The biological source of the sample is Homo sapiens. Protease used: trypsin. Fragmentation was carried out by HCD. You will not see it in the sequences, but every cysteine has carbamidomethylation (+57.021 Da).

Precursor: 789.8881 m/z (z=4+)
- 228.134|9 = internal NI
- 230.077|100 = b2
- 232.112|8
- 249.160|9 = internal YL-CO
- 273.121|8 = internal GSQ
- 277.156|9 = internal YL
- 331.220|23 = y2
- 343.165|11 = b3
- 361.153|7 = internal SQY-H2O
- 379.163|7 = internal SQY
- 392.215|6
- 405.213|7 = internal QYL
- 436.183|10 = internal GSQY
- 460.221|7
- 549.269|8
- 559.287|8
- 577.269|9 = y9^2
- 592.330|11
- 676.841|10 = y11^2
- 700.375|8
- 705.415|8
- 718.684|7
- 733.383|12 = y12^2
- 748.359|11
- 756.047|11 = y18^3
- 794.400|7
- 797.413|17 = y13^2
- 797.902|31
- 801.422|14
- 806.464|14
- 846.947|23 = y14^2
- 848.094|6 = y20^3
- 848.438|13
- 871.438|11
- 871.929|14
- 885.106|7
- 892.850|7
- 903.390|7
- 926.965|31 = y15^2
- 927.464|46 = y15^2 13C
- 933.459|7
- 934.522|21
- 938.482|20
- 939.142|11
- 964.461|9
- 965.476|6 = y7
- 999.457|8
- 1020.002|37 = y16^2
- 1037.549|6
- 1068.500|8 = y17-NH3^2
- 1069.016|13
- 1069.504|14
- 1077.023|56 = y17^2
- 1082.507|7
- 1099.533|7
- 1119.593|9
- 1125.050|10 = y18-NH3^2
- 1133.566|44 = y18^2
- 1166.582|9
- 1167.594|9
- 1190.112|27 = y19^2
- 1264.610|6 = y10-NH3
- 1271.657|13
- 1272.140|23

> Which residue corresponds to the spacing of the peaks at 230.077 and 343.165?
The peaks are 113.088 apart, matching leucine or isoleucine (L/I) with residue mass 113.084.

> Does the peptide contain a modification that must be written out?
No, there is none to report.

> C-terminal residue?
R, that is, arginine.

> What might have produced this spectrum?
DNIGSQYLLNWCVQIAKGMNYLEDRR
P(correct): 99%

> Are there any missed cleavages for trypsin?
n = 2; after K17 and R25.